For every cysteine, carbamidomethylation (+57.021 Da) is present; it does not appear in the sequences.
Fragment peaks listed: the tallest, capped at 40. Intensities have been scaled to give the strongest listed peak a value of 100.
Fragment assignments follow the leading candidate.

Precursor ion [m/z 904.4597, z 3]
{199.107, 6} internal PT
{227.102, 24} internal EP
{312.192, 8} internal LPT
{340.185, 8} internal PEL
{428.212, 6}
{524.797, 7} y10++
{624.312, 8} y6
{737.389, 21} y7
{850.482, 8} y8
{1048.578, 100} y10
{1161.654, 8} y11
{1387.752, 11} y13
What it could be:
1) FLNDITAAYADEPELPTLLTSGGFR (90%)
Molecular formula: C123H187N29O40
Explained intensity: 97%
Precursor neutral mass: 2710.357 Da
Order taken from the database: F1-E12, P13-E14, P16-T17, T20-R25

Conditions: Sample origin: Amycolatopsis mediterranei S699. Sample conditions: material: cells. Protease for the digest: trypsin. What were the spectra measured on? Q Exactive.